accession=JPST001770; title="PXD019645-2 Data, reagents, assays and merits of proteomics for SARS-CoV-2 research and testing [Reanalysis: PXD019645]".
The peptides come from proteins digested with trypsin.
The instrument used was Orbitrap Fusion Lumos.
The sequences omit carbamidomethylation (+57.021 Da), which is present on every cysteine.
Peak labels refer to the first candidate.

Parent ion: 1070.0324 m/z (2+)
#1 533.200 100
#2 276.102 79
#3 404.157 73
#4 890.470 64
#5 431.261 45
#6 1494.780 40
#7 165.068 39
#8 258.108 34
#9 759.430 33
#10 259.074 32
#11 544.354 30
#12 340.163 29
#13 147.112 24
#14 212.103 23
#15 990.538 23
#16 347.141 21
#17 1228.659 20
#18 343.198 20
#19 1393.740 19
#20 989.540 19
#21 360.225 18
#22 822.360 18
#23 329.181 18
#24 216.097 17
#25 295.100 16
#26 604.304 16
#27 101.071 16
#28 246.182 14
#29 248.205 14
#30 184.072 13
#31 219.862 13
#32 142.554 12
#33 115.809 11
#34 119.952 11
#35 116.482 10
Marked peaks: y1 +K (147.112), y2 +V (246.182), y3 +N (360.225), y4 +A (431.261), y5 +I (544.354), y7 +SQ (759.430), y8 +M (890.470), y9 +V (989.540), b2 +M(ox)Q (276.102), b3 +Q (404.157), b4 +E (533.200), y3-NH3 (343.198), b2-CH4SO (212.103), b2-NH3 (259.074), b3-CH4SO (340.163), internal SQ (216.097), internal QE (258.108), internal SQI (329.181), Imm-Q (101.071), y9 iso1 (990.538)
ID: M(ox)QQEITFQQVMSQIANVK, firm, 99%
Modified residues: oxidation on M1; Calculated monoisotopic mass: 2138.0500 Da; Precursor mass error: +0.1 ppm; Share of listed intensity explained: 72%; Bond coverage: 11 of 17; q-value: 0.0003; Stretches of unproven order: M1-Q2, I5-Q9, S12-Q13